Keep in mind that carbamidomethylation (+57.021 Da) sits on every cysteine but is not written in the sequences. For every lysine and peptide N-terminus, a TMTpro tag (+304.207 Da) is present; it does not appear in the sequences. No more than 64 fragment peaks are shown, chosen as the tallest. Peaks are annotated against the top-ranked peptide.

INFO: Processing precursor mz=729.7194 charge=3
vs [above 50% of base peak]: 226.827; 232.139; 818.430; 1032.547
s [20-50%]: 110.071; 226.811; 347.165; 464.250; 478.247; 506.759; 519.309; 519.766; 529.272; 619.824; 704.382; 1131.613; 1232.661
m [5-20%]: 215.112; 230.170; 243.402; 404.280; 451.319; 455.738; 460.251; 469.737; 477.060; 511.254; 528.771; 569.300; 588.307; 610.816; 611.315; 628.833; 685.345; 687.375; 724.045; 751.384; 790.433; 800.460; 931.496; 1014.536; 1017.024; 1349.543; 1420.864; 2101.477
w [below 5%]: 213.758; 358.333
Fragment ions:
232.139: y2
347.165: y3
460.251: y4
588.307: y5
687.375: y6
800.460: y7
931.496: y8
1032.547: y9
1131.613: y10
1232.661: y11
404.280: b1
519.309: b2
704.382: b4
818.430: b5
478.247: b6++
528.771: b7++
628.833: b9++
215.112: y2-NH3
1014.536: y9-H2O
469.737: b6-NH3++
519.766: b7-H2O++
569.300: b8-H2O++
619.824: b9-H2O++
685.345: b10-H2O++
790.433: a5
724.045: prec-NH3+++
110.071: imm(H)
529.272: b7++ iso1
Ranked matches:
#1 VDANNHTVTMLVQIN[Deamidated]GR [very strong]
Modifications: deamidation on N15; Elemental formula: C86[13C]7H156N26[15N]2O30S; Calculated monoisotopic mass: 2186.1438 Da; Mass error: -3.4 ppm; Share of listed intensity explained: 68%; Cleavages seen: 14 of 16; Neutral mass: 2186.136 Da; Order not fixed by the main ion series: A3-N4, G16-R17

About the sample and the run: Proteolytic enzyme: trypsin. Mass spectrometer used: Orbitrap Fusion Lumos.